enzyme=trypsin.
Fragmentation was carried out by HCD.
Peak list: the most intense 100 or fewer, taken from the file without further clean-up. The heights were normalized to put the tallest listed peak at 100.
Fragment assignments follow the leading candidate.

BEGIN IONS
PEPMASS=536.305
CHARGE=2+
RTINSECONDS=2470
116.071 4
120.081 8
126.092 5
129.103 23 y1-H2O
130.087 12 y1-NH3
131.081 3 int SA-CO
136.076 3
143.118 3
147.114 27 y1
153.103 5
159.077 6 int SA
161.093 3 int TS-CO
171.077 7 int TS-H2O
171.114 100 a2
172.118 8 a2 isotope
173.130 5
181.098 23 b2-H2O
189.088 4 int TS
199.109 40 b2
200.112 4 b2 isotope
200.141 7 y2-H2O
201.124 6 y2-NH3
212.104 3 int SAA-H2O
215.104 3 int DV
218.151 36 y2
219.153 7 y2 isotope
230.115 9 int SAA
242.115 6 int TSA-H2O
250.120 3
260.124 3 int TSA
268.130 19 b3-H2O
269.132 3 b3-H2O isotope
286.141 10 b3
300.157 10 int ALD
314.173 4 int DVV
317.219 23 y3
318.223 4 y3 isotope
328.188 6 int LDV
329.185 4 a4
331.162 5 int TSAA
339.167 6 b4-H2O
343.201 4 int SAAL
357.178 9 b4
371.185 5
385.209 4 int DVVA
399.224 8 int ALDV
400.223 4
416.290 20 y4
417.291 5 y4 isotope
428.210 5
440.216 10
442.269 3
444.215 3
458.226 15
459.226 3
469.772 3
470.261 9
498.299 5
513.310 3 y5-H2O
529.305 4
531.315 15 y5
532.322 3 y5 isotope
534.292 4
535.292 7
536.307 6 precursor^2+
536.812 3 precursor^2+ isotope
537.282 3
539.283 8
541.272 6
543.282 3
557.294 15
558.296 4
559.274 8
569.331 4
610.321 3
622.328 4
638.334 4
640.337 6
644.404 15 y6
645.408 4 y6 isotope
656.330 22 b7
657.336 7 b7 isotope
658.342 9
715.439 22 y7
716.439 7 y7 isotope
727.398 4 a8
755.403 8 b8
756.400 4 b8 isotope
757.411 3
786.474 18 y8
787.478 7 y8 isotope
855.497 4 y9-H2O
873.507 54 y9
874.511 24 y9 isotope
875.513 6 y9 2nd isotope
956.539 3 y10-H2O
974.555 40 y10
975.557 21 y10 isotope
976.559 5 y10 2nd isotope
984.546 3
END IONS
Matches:
1. PTSAALDVVAK: 0.99
Chemical formula: C47H82N12O16 | Theoretical neutral mass: 1070.5972 Da | Explained intensity: 80% | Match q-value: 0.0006 | Order not shown by the fragments: none